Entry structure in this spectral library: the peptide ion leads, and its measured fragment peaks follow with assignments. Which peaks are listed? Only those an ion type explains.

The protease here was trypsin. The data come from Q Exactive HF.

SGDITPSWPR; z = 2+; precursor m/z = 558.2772
145.0611 413 b2+
159.0916 421 imm. W
175.1182 218 y1+
255.1446 268 y2-NH3+
260.0863 803 b3+
272.1707 174 y2+
441.2230 135 y3-NH3+
642.3378 999 y5+
743.3824 382 y6+
Confidence in the match: near certain, 99%